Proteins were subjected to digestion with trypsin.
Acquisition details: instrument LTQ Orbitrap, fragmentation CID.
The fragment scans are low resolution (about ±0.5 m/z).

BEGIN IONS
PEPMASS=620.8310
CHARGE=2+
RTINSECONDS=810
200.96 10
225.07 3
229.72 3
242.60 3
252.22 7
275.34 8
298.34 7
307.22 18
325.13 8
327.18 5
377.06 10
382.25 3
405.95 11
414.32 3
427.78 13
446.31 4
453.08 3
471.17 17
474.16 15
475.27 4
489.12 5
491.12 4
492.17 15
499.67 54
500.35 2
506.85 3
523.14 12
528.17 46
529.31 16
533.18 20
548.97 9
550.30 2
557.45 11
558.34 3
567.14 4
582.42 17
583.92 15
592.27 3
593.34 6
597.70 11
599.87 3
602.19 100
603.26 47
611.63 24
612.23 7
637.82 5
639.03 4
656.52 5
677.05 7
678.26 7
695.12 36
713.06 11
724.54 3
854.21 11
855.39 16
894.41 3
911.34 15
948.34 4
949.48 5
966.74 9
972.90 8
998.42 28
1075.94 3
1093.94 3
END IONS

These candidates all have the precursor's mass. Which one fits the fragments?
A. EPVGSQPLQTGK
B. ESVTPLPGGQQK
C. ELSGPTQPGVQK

C

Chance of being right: 99%
Matched peaks: 225.07: b2-18; 427.78: y8^2+; 499.67: y10^2+; 528.17: y5; 529.31: y5 iso1; 567.14: b6-18; 611.63: prec-18^2+; 695.12: b7-18; 854.21: y8; 894.41: y9-17; 911.34: y9; 948.34: b10-18; 949.48: b10-17; 998.42: y10